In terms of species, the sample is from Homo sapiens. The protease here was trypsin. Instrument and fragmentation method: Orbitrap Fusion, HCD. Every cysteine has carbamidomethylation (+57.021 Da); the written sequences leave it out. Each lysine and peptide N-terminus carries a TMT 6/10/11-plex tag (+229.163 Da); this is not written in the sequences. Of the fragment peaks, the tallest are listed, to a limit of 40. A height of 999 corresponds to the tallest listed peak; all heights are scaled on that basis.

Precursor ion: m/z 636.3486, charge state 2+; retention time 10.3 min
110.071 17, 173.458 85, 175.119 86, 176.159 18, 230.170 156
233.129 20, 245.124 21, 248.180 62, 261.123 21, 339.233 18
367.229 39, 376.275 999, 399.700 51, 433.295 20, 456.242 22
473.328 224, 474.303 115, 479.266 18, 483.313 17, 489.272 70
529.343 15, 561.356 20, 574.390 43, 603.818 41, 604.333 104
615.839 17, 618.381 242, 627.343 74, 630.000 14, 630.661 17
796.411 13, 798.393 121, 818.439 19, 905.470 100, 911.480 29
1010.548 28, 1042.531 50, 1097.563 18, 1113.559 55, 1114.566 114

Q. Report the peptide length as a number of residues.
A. The peptide is 9 residues long.

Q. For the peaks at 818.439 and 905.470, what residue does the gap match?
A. The observed gap, 87.031, agrees with the residue mass of serine (S), 87.032.

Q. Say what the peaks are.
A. {"175.119": "y1 +R", "474.303": "y4 +LVS", "818.439": "y7 +QTD", "905.470": "y8 +S", "367.229": "b1 +H", "798.393": "b5", "399.700": "b5(2+)", "911.480": "b6 +L", "456.242": "b6(2+)", "1010.548": "b7 +V", "245.124": "y2-NH3", "339.233": "a1", "627.343": "p-H2O(2+)", "110.071": "imm. H", "230.170": "tag ion"}

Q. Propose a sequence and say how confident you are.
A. HSQTDLVSR [secure]